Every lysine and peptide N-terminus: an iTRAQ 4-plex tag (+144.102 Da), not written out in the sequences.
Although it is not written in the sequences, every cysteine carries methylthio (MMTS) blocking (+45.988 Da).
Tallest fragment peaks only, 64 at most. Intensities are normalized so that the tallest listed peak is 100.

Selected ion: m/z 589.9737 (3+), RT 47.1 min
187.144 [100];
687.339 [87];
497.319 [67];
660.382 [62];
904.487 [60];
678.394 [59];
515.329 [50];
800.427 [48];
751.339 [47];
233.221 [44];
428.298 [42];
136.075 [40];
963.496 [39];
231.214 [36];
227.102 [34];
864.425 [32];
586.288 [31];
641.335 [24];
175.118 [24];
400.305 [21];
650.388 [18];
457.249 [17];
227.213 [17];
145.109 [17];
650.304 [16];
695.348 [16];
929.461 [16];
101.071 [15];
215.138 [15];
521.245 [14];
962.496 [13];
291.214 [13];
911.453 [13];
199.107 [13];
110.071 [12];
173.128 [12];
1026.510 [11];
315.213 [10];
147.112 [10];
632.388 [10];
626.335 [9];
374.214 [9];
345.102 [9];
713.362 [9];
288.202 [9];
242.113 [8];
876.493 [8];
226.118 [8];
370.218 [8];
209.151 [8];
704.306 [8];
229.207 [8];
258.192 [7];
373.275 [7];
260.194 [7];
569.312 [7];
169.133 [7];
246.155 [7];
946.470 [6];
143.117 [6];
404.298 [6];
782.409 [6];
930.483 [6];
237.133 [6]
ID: LGISYPELTEM[Oxidation]QAR
Certainty: confident
Could also be: nothing close
Mods: oxidation on M11
Elemental formula: C74[13C]3H126N19[15N]O25S
Theoretical neutral mass: 1766.8995 Da
Matched intensity: 66%
Precursor neutral mass: 1766.899 Da
Peak labels:
187.144 [100] <internal-LT-28>;
687.339 [87] <y6-64>;
497.319 [67] <b4-18>;
660.382 [62] <b5-18>;
904.487 [60] <b7>;
678.394 [59] <b5>;
515.329 [50] <b4>;
800.427 [48] <y7-64>;
751.339 [47] <y6>;
233.221 [44] <unknown>;
428.298 [42] <b3>;
136.075 [40] <imm Y>;
963.496 [39] <unknown>;
231.214 [36] <unknown>;
227.102 [34] <internal-PE>;
864.425 [32] <y7>;
586.288 [31] <unknown>;
641.335 [24] <unknown>;
175.118 [24] <y1>;
400.305 [21] <a3>;
650.388 [18] <unknown>;
457.249 [17] <y4-64>;
227.213 [17] <unknown>;
145.109 [17] <intact tag>;
650.304 [16] <unknown>;
695.348 [16] <unknown>;
929.461 [16] <y8-64>;
101.071 [15] <imm Q>;
215.138 [15] <internal-LT>;
521.245 [14] <y4>;
962.496 [13] <unknown>;
291.214 [13] <unknown>;
911.453 [13] <unknown>;
199.107 [13] <internal-PE-28>;
110.071 [12] <unknown>;
173.128 [12] <unknown>;
1026.510 [11] <unknown>;
315.213 [10] <b2>;
147.112 [10] <unknown>;
632.388 [10] <unknown>;
626.335 [9] <unknown>;
374.214 [9] <y3>;
345.102 [9] <unknown>;
713.362 [9] <unknown>;
288.202 [9] <unknown>;
242.113 [8] <unknown>;
876.493 [8] <a7>;
226.118 [8] <unknown>;
370.218 [8] <unknown>;
209.151 [8] <unknown>;
704.306 [8] <unknown>;
229.207 [8] <unknown>;
258.192 [7] <b1>;
373.275 [7] <unknown>;
260.194 [7] <unknown>;
569.312 [7] <unknown>;
169.133 [7] <unknown>;
246.155 [7] <y2>;
946.470 [6] <unknown>;
143.117 [6] <unknown>;
404.298 [6] <unknown>;
782.409 [6] <unknown>;
930.483 [6] <unknown>;
237.133 [6] <unknown>

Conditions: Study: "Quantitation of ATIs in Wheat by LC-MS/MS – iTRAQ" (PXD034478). Organisms in this study: Triticum aestivum and Triticum turgidum subsp. durum. The sample: material: wholemeal flour (grain); extract: total extractable protein (50% 1-propanol, Tris-HCl, DTT), tryptic peptides; itraq mix: control cultivar (114, 116) and ATI-silenced line (115, 117). Protease: trypsin. Instrument used: Q Exactive HF.